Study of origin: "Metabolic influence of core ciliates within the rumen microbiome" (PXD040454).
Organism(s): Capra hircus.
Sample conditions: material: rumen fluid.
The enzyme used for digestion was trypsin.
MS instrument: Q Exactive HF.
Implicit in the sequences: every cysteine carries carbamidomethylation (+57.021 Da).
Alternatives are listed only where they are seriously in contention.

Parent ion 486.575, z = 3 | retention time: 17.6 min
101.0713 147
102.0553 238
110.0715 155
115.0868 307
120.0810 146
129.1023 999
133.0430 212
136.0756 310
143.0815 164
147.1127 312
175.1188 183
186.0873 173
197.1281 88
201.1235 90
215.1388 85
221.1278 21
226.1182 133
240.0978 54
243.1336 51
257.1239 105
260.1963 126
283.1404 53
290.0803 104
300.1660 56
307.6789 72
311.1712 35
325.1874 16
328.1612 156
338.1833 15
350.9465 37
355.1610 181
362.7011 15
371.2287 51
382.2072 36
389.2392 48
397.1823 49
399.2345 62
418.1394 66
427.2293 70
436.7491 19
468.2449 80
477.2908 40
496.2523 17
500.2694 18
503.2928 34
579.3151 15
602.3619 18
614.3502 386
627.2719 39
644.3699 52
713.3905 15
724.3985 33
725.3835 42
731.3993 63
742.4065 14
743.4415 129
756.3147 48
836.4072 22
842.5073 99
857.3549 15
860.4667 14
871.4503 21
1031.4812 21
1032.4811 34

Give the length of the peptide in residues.
Residue count: 14.

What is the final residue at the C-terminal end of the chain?
Lysine (K).

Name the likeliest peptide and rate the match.
  AAGGAVCEQPQEIK [0.99]

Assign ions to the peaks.
ion	m/z
Imm-Q	101.0713
Imm-E	102.0553
a2+	115.0868
y1-H2O+	129.1023
Imm-C(cam)	133.0430
b2+	143.0815
y1+	147.1127
internal AGG	186.0873
b4+	257.1239
y2+	260.1963
a5+	300.1660
y5++	307.6789
b5+	328.1612
internal EQP	355.1610
y6-H2O++	362.7011
y3-H2O+	371.2287
y3+	389.2392
a6+	399.2345
internal CEQ	418.1394
b6+	427.2293
internal PQEI	468.2449
y4-NH3+	500.2694
y5+	614.3502
y6-H2O+	724.3985
y6-NH3+	725.3835
y6+	742.4065
y7+	871.4503
y8+	1031.4812

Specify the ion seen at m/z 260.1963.
The peak at m/z 260.1963 comes from y2+, that is, the last 2 residues (IK), charge 1+.